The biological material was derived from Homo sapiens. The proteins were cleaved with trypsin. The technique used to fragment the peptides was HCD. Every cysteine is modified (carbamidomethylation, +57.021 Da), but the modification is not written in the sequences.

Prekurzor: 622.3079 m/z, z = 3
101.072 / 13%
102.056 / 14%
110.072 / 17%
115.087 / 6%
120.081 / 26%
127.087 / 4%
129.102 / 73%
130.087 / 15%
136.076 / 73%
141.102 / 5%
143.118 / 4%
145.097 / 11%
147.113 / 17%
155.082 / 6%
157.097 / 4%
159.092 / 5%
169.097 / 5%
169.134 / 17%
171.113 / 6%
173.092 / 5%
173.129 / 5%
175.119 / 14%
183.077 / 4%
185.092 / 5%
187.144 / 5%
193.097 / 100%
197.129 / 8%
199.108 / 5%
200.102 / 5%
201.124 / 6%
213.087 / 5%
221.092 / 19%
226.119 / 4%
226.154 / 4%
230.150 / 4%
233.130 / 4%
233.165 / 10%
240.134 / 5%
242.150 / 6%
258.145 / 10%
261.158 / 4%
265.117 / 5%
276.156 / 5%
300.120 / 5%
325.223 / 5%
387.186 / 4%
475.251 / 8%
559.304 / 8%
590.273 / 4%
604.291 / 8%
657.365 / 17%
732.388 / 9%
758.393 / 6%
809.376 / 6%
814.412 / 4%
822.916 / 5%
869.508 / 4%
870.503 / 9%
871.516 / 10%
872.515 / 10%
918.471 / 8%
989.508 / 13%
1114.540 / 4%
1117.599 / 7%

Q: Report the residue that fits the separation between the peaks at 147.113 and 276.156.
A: Subtraction gives 129.043, which matches the residue mass of glutamate (E) (129.043).

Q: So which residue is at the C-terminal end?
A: K, lysine.

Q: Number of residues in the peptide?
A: Residues: 16.

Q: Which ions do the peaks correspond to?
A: 101.072 [immonium Q], 102.056 [immonium E], 129.102 [y1-H2O], 130.087 [y1-NH3], 136.076 [immonium Y], 147.113 [y1], 159.092 [immonium W], 169.134 [int. PV-CO], 185.092 [int. DP-CO], 193.097 [a2], 197.129 [int. PV], 200.102 [int. AQ], 213.087 [int. DP], 221.092 [b2], 258.145 [y2-H2O], 276.156 [y2], 300.120 [int. SDP], 325.223 [int. PVK], 387.186 [y3-NH3], 475.251 [y4], 559.304 [y9(2+)], 604.291 [y5], 657.365 [y11(2+)], 732.388 [y6], 758.393 [y13(2+)], 822.916 [y14(2+)], 918.471 [y7], 989.508 [y8], 1117.599 [y9]

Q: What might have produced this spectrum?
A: GYESDPVKAWKEAQEK - very high, 99%